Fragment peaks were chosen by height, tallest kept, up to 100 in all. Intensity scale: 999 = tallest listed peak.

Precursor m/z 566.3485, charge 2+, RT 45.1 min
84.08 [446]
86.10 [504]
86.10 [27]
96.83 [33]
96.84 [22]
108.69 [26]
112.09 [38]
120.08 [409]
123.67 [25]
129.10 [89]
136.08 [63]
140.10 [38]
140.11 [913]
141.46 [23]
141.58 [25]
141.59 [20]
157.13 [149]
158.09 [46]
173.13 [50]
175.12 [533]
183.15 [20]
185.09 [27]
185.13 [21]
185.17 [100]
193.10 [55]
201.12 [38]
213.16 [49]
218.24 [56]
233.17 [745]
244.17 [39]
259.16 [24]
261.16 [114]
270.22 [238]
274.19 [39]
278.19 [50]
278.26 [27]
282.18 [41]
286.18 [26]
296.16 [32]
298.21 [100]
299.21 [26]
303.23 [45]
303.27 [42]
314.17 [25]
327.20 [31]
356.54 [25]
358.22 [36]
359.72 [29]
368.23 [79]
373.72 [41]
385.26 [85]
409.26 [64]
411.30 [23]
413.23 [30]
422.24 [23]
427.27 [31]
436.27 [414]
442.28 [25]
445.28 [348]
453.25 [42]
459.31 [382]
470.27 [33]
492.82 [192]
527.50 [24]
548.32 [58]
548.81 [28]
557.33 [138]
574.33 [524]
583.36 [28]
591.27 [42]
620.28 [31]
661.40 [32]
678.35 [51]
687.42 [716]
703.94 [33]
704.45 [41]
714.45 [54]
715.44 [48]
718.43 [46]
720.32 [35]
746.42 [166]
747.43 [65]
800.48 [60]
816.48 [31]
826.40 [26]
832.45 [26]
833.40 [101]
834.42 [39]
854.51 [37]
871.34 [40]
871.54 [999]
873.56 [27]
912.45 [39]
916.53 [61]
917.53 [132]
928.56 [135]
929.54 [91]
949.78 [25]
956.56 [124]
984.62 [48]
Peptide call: FIK[Propionyl]IDGKVR (prob. 65%) or FLK[Propionyl]IDGKVR (prob. 25%)
These differ only by I and L, which have the same mass.
Observed mass: 1130.682 Da
Fragment ions (best match): y7 at 871.54, a2 at 233.17, y6 at 687.42, y1 at 175.12, y5 at 574.33, L/I immonium at 86.10, K-NH3 immonium at 84.08, y7^2+ at 436.27, F immonium at 120.08, y4 at 459.31, b3 at 445.28, int(IK[Propionyl]-CO) at 270.22, y8^2+ at 492.82, b2 at 261.16, int(IK[Propionyl]) at 298.21, y3-NH3 at 385.26, y8 at 984.62, y1-NH3 at 158.09, y2 at 274.19, R-NH3 immonium at 112.09, y7-NH3 at 854.51, b3-H2O at 427.27, y4-NH3 at 442.28, int(IK[Propionyl]I) at 411.30

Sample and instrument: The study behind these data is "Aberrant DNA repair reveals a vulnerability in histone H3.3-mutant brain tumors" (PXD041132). The sample material stems from Homo sapiens. Experimental condition: strain: U2OS; material: cells (histone gel bands from total extract). Proteins were cut into peptides with trypsin. Peptides were fragmented with HCD and the spectra were recorded on Q Exactive HF.